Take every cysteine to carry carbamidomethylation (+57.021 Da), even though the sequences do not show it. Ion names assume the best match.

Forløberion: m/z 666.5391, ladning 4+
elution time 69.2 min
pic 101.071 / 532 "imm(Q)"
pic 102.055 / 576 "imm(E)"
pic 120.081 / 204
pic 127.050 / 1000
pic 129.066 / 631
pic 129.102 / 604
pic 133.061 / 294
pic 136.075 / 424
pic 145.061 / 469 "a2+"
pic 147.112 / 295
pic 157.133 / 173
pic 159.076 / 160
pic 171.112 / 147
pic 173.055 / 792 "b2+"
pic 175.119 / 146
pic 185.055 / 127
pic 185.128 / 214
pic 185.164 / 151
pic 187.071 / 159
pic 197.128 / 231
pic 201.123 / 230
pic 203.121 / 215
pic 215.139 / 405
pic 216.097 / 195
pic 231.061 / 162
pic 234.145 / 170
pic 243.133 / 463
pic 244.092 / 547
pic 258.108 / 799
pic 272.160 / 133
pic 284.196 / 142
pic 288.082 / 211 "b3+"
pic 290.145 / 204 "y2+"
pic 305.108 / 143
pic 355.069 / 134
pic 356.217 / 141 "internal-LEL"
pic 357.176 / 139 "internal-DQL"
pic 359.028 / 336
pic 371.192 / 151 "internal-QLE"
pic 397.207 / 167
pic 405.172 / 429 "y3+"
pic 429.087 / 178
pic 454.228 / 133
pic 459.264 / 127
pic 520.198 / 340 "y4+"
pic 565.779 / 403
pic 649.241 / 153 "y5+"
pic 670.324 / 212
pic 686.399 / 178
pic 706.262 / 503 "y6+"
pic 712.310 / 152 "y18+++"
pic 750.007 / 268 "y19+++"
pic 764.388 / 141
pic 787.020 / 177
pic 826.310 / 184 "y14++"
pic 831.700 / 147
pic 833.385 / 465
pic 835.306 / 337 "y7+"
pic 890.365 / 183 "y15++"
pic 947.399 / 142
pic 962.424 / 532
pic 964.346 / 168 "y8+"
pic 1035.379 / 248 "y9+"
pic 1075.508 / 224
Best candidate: GDDQLELIKDDEKEAEEGEDDRD
Confidence: 99%
Could also be: -
Mods: none
Precursor error: -3.5 ppm
Share of listed intensity explained: 34%

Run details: Derived from Homo sapiens. The sample: method: strong cation exchange fractionation; extract: strong cation exchange peptide fraction; fraction: SCX fraction 3. Which fragmentation method? HCD.